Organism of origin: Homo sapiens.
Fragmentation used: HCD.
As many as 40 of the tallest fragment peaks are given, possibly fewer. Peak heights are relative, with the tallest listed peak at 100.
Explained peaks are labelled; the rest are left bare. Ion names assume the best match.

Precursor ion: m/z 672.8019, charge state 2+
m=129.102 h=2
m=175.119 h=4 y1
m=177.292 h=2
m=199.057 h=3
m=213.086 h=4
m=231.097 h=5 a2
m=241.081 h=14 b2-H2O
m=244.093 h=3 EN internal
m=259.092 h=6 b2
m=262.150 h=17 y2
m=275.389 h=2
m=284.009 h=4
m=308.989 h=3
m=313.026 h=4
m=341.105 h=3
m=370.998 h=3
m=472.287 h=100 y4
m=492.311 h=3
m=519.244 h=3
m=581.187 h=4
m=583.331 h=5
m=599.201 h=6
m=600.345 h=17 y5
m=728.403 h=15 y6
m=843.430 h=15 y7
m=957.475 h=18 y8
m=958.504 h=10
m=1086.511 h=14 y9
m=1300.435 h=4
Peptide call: EEENDQQPLSR, 99%
Molecular formula: C53H85N17O24; Mass error: -4.5 ppm; Matched intensity: 78%; Backbone bonds with an ion: 8 of 10; Protein match: Gamma-tubulin complex component 5 (TUBGCP5, Q96RT8); Residues: 169-179; Measured neutral mass: 1343.589 Da; Residues whose order the peaks leave open: P8-L9